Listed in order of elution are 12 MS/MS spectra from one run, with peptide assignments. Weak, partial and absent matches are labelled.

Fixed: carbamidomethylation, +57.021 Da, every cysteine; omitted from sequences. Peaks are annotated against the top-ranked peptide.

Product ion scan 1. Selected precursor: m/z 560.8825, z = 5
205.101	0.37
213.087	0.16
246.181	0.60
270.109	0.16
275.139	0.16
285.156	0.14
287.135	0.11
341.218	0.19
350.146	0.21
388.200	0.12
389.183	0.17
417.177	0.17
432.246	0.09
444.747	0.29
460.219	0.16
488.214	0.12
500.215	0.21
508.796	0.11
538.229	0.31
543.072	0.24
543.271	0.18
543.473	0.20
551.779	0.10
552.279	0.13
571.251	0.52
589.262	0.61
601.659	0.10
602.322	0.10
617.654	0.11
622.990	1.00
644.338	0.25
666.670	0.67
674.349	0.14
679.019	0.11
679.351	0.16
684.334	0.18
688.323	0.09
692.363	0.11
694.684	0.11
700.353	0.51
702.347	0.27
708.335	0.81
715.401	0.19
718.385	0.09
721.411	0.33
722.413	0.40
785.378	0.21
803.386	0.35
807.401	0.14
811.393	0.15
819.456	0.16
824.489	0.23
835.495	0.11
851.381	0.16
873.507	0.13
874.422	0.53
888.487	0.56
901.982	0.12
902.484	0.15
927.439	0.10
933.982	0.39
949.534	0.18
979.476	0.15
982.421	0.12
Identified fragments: y2 = 246.181, y4 = 432.246, y6 = 692.363, y8 = 888.487, y8++ = 444.747, y9++ = 508.796, y12++ = 715.401, y16++ = 933.982, y16+++ = 622.990, y17+++ = 666.670, y18+++ = 700.353, b5 = 488.214, b6 = 589.262, b7 = 702.347, y6-H2O = 674.349, y8-CH4SO = 824.489, y16-CH4SO++ = 901.982, b6-H2O = 571.251, b7-H2O = 684.334, b8-H2O = 785.378, a5 = 460.219, internal-PD = 213.087, internal-PDG = 270.109, internal-PDGF = 417.177, y16-CH4SO++ M+1 = 902.484
Suggested sequence: APDGFTLTMGENHHLYKPVM[Oxidation]IGEVK
Match probability: 0.90

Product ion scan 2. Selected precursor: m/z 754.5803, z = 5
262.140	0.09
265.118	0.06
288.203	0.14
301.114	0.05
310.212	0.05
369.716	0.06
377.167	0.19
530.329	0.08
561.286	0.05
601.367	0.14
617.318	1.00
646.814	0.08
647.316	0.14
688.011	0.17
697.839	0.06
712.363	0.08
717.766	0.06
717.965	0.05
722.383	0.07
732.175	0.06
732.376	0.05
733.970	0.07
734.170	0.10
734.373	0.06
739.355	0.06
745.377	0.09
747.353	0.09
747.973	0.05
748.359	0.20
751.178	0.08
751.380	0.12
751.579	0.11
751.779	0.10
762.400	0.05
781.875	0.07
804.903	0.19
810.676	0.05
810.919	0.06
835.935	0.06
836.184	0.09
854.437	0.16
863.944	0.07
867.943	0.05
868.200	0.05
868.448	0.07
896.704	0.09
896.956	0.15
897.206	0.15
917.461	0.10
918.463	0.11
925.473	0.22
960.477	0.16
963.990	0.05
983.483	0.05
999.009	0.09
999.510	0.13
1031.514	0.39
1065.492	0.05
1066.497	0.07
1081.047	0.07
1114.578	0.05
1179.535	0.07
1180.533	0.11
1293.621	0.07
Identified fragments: y2 = 288.203, y4 = 530.329, y5 = 601.367, y6++ = 369.716, y14+++ = 561.286, y16++ = 925.473, y16+++ = 617.318, y18++ = 1031.514, y18+++ = 688.011, y19++ = 1081.047, y23+++ = 868.448, b3 = 301.114, b13++ = 748.359, b14++ = 804.903, b15++ = 854.437, b17++ = 960.477, y15-H2O++ = 867.943, b13-H2O++ = 739.355, precursor-NH3^5 = 751.178, internal-IVP = 310.212, precursor-NH3^5 M+1 = 751.380, precursor-NH3^5 M+2 = 751.579, precursor-NH3^5 M+3 = 751.779
Suggested sequence: NADQTTEHLRETVIVPDPADRATIEEEHALELR
Match probability: 0.90

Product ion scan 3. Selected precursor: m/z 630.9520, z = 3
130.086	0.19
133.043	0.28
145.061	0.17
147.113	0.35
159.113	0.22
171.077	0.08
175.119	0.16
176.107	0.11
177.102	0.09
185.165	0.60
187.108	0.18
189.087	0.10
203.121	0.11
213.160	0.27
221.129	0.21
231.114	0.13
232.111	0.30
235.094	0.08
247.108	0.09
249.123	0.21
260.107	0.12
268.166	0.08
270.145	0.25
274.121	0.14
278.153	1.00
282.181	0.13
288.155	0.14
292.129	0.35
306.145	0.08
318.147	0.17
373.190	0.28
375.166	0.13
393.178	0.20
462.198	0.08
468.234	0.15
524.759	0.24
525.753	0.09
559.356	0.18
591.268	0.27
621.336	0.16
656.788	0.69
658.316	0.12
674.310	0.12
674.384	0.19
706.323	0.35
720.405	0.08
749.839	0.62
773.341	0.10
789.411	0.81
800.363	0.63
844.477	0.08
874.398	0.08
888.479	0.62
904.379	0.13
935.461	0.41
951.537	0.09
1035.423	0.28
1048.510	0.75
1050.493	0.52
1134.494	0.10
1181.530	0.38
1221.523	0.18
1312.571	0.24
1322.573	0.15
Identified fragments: y1 = 147.113, y2 = 278.153, y8 = 935.461, y8++ = 468.234, y9 = 1050.493, y9++ = 525.753, y10 = 1181.530, y10++ = 591.268, y11 = 1312.571, y11++ = 656.788, y12++ = 706.323, y14++ = 800.363, b2 = 145.061, b3 = 292.129, b4 = 393.178, b14++ = 749.839, y1-NH3 = 130.086, b3-H2O = 274.121, b4-H2O = 375.166, b5-H2O = 462.198, internal-SV-CO = 159.113, internal-TS-H2O = 171.077, internal-SV = 187.108, internal-TS = 189.087, internal-VM-CO = 203.121, internal-FT-CO = 221.129, internal-VM = 231.114, internal-FT = 249.123, internal-TSV-H2O = 270.145, internal-TSV = 288.155, internal-GFT = 306.145, internal-SVM = 318.147
Suggested sequence: SGFTSVMMDGSLREDMK
Match probability: 0.99

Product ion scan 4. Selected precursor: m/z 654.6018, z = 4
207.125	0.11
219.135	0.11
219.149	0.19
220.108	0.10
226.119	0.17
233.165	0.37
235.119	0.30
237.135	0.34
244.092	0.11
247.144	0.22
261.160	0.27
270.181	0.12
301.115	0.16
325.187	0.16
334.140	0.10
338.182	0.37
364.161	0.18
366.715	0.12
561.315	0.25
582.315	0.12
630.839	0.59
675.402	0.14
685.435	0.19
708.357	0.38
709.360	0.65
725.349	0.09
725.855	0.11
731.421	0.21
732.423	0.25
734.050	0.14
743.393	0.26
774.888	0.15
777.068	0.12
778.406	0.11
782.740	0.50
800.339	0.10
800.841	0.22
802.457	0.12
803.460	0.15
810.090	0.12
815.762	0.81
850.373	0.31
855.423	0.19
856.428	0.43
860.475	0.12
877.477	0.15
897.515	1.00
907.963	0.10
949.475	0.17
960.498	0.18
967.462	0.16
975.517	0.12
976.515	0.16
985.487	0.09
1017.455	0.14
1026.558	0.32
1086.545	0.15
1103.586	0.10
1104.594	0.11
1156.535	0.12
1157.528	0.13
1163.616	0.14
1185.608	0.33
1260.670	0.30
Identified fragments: y6 = 685.435, y8 = 897.515, y9 = 1026.558, y10 = 1163.616, y10++ = 582.315, y11 = 1260.670, y11++ = 630.839, y13++ = 743.393, y16++ = 907.963, y20+++ = 782.740, y21+++ = 815.762, b3 = 270.181, internal-PHE = 364.161
Suggested sequence: AVVFLRDPMTPQPHEPDINALVR
Match probability: 0.90

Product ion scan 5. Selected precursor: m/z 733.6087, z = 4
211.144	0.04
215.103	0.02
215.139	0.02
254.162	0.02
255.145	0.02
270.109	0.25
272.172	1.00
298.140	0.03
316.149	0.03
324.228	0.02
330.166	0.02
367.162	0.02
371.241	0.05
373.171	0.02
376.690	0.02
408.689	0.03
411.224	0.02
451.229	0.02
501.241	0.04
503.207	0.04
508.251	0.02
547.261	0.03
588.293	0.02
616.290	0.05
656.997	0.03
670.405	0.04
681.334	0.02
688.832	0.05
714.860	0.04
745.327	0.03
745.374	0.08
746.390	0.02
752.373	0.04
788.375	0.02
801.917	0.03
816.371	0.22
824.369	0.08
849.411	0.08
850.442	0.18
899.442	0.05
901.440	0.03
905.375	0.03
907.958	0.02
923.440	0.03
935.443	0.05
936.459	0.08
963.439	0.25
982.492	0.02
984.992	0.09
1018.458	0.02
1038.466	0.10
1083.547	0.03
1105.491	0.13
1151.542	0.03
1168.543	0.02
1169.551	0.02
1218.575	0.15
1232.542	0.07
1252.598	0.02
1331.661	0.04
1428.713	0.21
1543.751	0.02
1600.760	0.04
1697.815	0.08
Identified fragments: y2 = 272.172, y11++ = 688.832, y12++ = 745.374, y13++ = 801.917, y14++ = 850.442, y15++ = 907.958, y16++ = 936.459, y17++ = 984.992, y17+++ = 656.997, b4 = 503.207, b5 = 616.290, b6 = 745.327, b6++ = 373.171, b7 = 816.371, b7++ = 408.689, b8 = 963.439, b11 = 1232.542, y2-H2O = 254.162, y2-NH3 = 255.145, y15-NH3++ = 899.442, b6-CH4SO = 681.334, b7-CH4SO = 752.373, b11-CH4SO = 1168.543, a5 = 588.293, a7 = 788.375, a8 = 935.443, internal-PI = 211.144, internal-PGD = 270.109, internal-PIL = 324.228, internal-PGDP = 367.162, internal-AHIE = 451.229, internal-DFQR = 547.261, b11-CH4SO M+1 = 1169.551
Suggested sequence: M[Oxidation]FAHIEAFPGDPILSLNEDFQRDPR
Match probability: 0.99

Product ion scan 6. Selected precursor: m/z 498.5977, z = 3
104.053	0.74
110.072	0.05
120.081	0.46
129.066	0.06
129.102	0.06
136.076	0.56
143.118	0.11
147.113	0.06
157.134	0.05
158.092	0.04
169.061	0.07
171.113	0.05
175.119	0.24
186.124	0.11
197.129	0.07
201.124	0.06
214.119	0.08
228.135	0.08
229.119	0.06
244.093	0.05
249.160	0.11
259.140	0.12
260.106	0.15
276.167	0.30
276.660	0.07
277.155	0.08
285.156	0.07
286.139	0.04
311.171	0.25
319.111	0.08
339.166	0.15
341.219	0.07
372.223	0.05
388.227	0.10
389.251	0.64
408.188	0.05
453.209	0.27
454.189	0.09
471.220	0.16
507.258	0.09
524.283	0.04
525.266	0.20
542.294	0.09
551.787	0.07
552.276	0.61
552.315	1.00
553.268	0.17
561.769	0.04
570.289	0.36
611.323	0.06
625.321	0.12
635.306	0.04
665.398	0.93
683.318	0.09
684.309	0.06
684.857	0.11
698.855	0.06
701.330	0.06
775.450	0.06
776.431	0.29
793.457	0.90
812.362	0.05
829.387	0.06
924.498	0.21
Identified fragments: y1 = 175.119, y2 = 276.167, y3 = 389.251, y4 = 552.315, y4++ = 276.660, y5 = 665.398, y6 = 793.457, y7 = 924.498, b3 = 244.093, b5 = 471.220, b6 = 570.289, b7 = 701.330, b8 = 829.387, y1-NH3 = 158.092, y2-NH3 = 259.140, y3-NH3 = 372.223, y3-H2O++ = 186.124, y6-H2O = 775.450, y6-NH3 = 776.431, y6-H2O++ = 388.227, b2-H2O = 169.061, b4-H2O = 339.166, b5-H2O = 453.209, b5-NH3 = 454.189, b6-H2O = 552.276, b7-H2O = 683.318, b7-NH3 = 684.309, b8-NH3 = 812.362, a6 = 542.294, internal-GL-CO = 143.118, internal-GL = 171.113, internal-NV = 214.119, internal-LN = 228.135, internal-LY-CO = 249.160, internal-MQ = 260.106, internal-LY = 277.155, internal-GLN = 285.156, immonium M = 104.053, immonium Y = 136.076
Suggested sequence: EGGLNVMQLYLTR
Match probability: 0.99

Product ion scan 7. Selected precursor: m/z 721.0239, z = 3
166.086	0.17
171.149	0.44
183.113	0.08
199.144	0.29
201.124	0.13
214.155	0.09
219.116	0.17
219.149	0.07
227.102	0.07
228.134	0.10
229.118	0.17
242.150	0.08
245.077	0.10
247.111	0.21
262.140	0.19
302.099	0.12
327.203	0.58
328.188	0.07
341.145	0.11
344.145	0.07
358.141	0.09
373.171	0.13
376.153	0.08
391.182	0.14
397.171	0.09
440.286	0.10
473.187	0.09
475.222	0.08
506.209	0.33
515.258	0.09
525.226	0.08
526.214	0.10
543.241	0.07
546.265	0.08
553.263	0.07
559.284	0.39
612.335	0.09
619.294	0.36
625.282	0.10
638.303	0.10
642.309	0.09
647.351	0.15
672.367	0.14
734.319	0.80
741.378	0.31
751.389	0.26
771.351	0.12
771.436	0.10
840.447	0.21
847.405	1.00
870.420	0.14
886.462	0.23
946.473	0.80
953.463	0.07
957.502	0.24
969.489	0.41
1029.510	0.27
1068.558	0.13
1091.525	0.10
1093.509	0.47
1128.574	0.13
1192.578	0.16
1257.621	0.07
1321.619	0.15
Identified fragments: y2 = 262.140, y3 = 391.182, y4 = 506.209, y5 = 619.294, y6 = 734.319, y7 = 847.405, y8 = 946.473, y9 = 1093.509, y10 = 1192.578, y11 = 1321.619, b2 = 199.144, b3 = 327.203, b4 = 440.286, b6 = 612.335, b7 = 741.378, b8 = 840.447, b9 = 969.489, b10 = 1068.558, y3-H2O = 373.171, y9-CH4SO = 1029.510, y10-CH4SO = 1128.574, y11-CH4SO = 1257.621, a2 = 171.149, internal-EV-CO = 201.124, internal-QL-CO = 214.155, internal-VM[Oxidation]-CO = 219.116, internal-VQ = 228.134, internal-EV = 229.118, internal-QL = 242.150, internal-DE = 245.077, internal-VM[Oxidation] = 247.111, internal-GDE = 302.099, internal-VEV = 328.188, internal-DEV = 344.145, internal-EVM[Oxidation]-H2O = 358.141, internal-EVM[Oxidation] = 376.153, internal-DEVE = 473.187, internal-VEVM[Oxidation] = 475.222
Suggested sequence: VVQLGDEVEVM[Oxidation]VLDIDEDK
Match probability: 0.99

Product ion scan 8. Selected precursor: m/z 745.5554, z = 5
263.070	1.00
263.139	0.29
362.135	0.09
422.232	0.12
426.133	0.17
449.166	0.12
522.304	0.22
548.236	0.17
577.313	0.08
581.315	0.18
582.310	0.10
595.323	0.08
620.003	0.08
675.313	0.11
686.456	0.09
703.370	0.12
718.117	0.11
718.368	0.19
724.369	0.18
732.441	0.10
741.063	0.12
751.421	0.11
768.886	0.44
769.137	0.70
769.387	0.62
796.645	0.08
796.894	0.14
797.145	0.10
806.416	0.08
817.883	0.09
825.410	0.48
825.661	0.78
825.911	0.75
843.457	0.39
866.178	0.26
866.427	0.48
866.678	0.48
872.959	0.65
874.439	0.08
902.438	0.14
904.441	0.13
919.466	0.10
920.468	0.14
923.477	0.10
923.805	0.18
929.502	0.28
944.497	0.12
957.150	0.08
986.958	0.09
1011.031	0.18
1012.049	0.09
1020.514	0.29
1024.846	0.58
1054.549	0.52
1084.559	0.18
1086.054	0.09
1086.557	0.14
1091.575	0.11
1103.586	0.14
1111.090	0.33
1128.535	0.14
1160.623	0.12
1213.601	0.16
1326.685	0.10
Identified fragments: y5 = 595.323, y6 = 751.421, y9 = 1084.559, y10 = 1213.601, y11 = 1326.685, y14++ = 806.416, y16++ = 920.468, y19++ = 1086.054, y19+++ = 724.369, y26+++ = 1024.846, b2 = 263.070, b3 = 426.133, y13-NH3++ = 769.387, b3-CH4SO = 362.135, y19++ M+1 = 1086.557
Suggested sequence: DM[Oxidation]YPEPQEYRVEPPHDLGDILEGEFRPGFFK
Match probability: 0.90

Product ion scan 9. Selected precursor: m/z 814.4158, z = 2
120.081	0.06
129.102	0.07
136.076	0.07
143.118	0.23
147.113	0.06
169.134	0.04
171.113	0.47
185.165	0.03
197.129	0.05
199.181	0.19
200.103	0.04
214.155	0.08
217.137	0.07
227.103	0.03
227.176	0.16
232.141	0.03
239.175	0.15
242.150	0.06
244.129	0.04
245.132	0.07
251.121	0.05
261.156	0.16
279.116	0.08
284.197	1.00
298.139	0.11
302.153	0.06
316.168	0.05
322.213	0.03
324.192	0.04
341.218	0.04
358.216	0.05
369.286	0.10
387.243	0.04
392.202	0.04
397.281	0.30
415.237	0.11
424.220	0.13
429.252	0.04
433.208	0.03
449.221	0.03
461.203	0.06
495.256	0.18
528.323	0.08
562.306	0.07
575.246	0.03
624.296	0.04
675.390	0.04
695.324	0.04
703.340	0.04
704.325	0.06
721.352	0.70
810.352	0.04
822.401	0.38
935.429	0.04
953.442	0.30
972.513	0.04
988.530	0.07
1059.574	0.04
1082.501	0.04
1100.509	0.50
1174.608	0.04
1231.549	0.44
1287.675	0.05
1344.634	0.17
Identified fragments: y1 = 147.113, y2 = 261.156, y3 = 424.220, y4 = 495.256, y5 = 624.296, y6 = 721.352, y7 = 822.401, y8 = 953.442, y9 = 1100.509, y10 = 1231.549, y11 = 1344.634, b2 = 171.113, b3 = 284.197, b4 = 397.281, b5 = 528.323, b6 = 675.390, y1-H2O = 129.102, y2-NH3 = 244.129, y6-H2O = 703.340, y6-NH3 = 704.325, y8-H2O = 935.429, y9-H2O = 1082.501, a2 = 143.118, a4 = 369.286, internal-II-CO = 199.181, internal-IM-CO = 217.137, internal-PE = 227.103, internal-II = 227.176, internal-IM = 245.132, internal-MF-CO = 251.121, internal-MF = 279.116, internal-PEA = 298.139, internal-IIM = 358.216, internal-IMF = 392.202, internal-PEAY = 461.203, internal-PEAYN = 575.246, immonium F = 120.081, immonium Y = 136.076
Suggested sequence: AVIIMFMTPEAYNK
Match probability: 0.99

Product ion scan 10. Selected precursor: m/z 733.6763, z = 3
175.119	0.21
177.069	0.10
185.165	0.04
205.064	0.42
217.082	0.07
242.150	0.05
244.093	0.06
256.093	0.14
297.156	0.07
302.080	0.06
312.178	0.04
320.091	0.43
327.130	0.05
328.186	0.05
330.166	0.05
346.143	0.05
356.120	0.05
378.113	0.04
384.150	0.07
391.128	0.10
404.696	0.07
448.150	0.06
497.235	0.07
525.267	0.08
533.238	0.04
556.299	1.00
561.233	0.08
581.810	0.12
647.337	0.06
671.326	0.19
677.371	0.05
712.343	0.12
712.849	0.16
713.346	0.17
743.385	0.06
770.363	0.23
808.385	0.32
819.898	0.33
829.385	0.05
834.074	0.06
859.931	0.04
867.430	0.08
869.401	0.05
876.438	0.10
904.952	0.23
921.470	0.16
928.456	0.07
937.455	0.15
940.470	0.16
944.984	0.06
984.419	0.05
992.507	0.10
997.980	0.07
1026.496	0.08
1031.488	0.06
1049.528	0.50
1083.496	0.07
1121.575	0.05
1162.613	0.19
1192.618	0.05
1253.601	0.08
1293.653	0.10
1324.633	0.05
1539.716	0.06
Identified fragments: y1 = 175.119, y2 = 312.178, y4 = 556.299, y5 = 671.326, y6 = 808.385, y6++ = 404.696, y7 = 921.470, y8 = 992.507, y9 = 1049.528, y9++ = 525.267, y10 = 1162.613, y10++ = 581.810, y11 = 1293.653, y12++ = 712.849, y13 = 1539.716, y13++ = 770.363, y14++ = 819.898, y15++ = 876.438, y16++ = 904.952, y17++ = 940.470, y18++ = 997.980, y19++ = 1026.496, b2 = 205.064, b3 = 320.091, b4 = 391.128, b5 = 448.150, b6 = 561.233, y15-H2O++ = 867.430, b3-CH4SO = 256.093, b3-H2O = 302.080, b4-CH4SO = 327.130, b5-CH4SO = 384.150, b6-CH4SO = 497.235, a2 = 177.069, a6 = 533.238, precursor-CH4SO+++ = 712.343, internal-AGL = 242.150, internal-GDA = 244.093, internal-LVD = 328.186, internal-VDM = 346.143, internal-DMM = 378.113, y12++ M+1 = 713.346
Suggested sequence: M[Oxidation]GDAGLVDMMLGALHDPFHR
Match probability: 0.99

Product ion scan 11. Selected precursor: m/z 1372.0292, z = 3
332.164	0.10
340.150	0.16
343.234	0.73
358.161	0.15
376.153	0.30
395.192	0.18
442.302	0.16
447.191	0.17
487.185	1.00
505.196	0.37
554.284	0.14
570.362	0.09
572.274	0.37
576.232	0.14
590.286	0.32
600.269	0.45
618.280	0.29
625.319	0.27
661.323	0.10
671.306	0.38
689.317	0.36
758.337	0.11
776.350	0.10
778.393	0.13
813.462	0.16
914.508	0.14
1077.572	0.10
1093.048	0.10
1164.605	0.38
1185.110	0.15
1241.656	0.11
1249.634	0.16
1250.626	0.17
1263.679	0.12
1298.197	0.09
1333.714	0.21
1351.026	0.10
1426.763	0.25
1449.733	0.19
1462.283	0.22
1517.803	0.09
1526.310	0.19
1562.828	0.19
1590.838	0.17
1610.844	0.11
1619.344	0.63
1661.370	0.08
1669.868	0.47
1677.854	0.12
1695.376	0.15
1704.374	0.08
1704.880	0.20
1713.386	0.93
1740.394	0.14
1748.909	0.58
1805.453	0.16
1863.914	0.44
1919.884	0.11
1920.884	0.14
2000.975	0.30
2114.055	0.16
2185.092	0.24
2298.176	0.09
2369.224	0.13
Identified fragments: y3 = 343.234, y4 = 442.302, y5 = 570.362, y7 = 813.462, y8 = 914.508, y9 = 1077.572, y10 = 1164.605, y11 = 1263.679, y13 = 1449.733, y14 = 1562.828, y15 = 1677.854, y17 = 1863.914, y18 = 2000.975, y19 = 2114.055, y20 = 2185.092, y20++ = 1093.048, y21 = 2298.176, y22 = 2369.224, y22++ = 1185.110, y23++ = 1241.656, y24++ = 1298.197, y25++ = 1333.714, y27++ = 1426.763, y28++ = 1462.283, y29++ = 1526.310, y30++ = 1590.838, y31++ = 1619.344, y32++ = 1669.868, y33++ = 1713.386, y34++ = 1748.909, y35++ = 1805.453, b3 = 358.161, b4 = 505.196, b5 = 618.280, b6 = 689.317, b7 = 776.350, y29-NH3++ = 1517.803, y31-NH3++ = 1610.844, y33-H2O++ = 1704.374, y33-NH3++ = 1704.880, y34-NH3++ = 1740.394, b3-H2O = 340.150, b4-H2O = 487.185, b5-CH4SO = 554.284, b5-H2O = 600.269, b6-CH4SO = 625.319, b6-H2O = 671.306, b7-H2O = 758.337, a5 = 590.286, a6 = 661.323, internal-M[Oxidation]LA = 332.164, internal-LDM[Oxidation] = 376.153, internal-DM[Oxidation]LA = 447.191
Suggested sequence: ELDM[Oxidation]LASTGEQASVALLAIALHGEDIDAVSYTGWQVPVK
Match probability: 0.99

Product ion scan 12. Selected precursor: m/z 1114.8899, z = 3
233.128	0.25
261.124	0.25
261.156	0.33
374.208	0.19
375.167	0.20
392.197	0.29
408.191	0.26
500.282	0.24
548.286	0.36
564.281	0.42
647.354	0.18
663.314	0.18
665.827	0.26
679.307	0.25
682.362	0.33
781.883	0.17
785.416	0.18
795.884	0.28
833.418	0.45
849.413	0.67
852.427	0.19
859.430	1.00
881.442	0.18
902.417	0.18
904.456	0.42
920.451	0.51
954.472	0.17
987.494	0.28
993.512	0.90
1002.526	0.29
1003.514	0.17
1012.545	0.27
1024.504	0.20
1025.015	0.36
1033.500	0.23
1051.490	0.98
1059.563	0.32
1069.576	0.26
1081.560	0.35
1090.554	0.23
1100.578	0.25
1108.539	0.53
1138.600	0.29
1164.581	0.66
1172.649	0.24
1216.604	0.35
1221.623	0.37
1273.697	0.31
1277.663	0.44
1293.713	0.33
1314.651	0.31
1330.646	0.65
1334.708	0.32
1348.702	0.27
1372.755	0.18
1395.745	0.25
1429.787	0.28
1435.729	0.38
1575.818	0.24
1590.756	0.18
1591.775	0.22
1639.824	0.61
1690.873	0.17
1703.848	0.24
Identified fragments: y2 = 261.156, y3 = 408.191, y5 = 564.281, y6 = 679.307, y8 = 849.413, y9 = 920.451, y10 = 1051.490, y11 = 1164.581, y12 = 1277.663, y13 = 1348.702, y14 = 1435.729, y16 = 1639.824, b4 = 500.282, b5 = 647.354, b7 = 859.430, b9 = 1069.576, b10 = 1216.604, b11 = 1330.646, b11++ = 665.827, b13 = 1590.756, b13++ = 795.884, b14 = 1703.848, b14++ = 852.427, b16++ = 954.472, b18++ = 1033.500, y8-CH4SO = 785.416, y10-CH4SO = 987.494, y11-CH4SO = 1100.578, y16-CH4SO = 1575.818, b18-H2O++ = 1024.504, internal-PY-CO = 233.128, internal-PY = 261.124, internal-PYL = 374.208, internal-LM[Oxidation]N = 375.167
Suggested sequence: IETRFPDPLM[Oxidation]NPYLGFSALLMAGLDGVM[Oxidation]NK
Match probability: 0.55
Other possibilities: IETRFPDPLM[Oxidation]NPYLGFSALLM[Oxidation]AGLDGVMNK 0.45
These differ only in where the modification sits.

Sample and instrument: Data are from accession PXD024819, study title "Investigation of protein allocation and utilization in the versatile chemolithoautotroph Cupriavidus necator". The biological source of the sample is Cupriavidus necator H16. Conditions of this sample: strain: H16 (DSM 428); genome: GCA_000009285.2; material: whole cells; setting: chemostat steady state; medium: minimal medium, ammonium limitation (fructose carbon source); dilution rate: 0.25 per hour. The protein sample was treated with trypsin for digestion. Fragmentation was carried out by HCD, with Q Exactive HF as the instrument.